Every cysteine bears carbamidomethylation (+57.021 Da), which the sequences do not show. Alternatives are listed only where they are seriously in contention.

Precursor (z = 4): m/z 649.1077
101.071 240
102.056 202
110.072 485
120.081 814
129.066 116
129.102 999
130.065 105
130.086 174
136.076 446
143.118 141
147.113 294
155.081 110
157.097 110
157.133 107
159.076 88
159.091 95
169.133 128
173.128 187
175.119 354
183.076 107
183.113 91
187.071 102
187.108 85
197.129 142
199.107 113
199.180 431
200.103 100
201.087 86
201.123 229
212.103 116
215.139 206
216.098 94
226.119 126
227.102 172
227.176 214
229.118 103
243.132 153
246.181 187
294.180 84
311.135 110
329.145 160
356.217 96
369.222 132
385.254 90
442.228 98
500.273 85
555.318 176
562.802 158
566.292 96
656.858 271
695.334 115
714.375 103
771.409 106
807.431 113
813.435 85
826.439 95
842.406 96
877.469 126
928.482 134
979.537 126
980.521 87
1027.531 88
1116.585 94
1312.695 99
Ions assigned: 101.071 -> immonium Q; 102.056 -> immonium E; 110.072 -> immonium H; 199.180 -> a2; 216.098 -> internal TGG; 227.176 -> b2; 311.135 -> internal EAQ-H2O; 329.145 -> internal EAQ; 356.217 -> b3; 369.222 -> y7-H2O 2+; 442.228 -> internal LEAQ; 500.273 -> y5; 555.318 -> b5; 656.858 -> y12 2+; 714.375 -> y13 2+; 877.469 -> y17 2+; 979.537 -> y9; 1116.585 -> y10; 1312.695 -> y12
Likeliest peptide: LLEAQIATGGVIDPVHSHRVPVDVA - probable
Matched intensity: 30%; Bond coverage: 9 of 24; Observed mass: 2592.402 Da; Stretches of unproven order: A4-Q5, I6-T8, G9-I12, P14-V15, S17-V20, P21-A25

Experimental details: Sample from Homo sapiens. Fragmented using HCD.